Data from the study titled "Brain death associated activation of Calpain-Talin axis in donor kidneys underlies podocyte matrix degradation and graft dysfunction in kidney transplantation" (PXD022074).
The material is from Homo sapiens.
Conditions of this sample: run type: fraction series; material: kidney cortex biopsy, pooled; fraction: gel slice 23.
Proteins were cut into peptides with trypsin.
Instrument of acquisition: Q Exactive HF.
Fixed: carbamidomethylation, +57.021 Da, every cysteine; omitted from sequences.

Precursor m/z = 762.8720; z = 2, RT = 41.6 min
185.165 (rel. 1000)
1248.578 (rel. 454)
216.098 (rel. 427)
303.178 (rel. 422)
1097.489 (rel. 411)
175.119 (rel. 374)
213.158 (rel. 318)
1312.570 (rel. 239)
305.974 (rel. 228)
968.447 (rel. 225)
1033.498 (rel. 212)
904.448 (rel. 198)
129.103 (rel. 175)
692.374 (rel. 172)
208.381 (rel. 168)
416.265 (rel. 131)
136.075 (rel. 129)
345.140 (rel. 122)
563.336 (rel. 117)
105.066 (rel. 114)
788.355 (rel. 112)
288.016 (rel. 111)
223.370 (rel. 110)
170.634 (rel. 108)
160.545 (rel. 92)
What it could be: {"LVSQEEM(+15.99)EFIQR": "99%"}
Modified residues: oxidation on M7 | Precursor error: +0.3 ppm | Intensity explained: 78% | Bonds covered: 8 of 11 | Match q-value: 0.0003 | Taxon: Homo sapiens | Measured neutral mass: 1523.729 Da
Peak assignments: 175.119 y1 | 303.178 y2 | 416.265 y3 | 563.336 y4 | 692.374 y5 | 968.447 y7 | 1097.489 y8 | 1312.570 y10 | 213.158 b2 | 904.448 y7-CH4SO | 1033.498 y8-CH4SO | 1248.578 y10-CH4SO | 185.165 a2 | 216.098 int. SQ | 345.140 int. SQE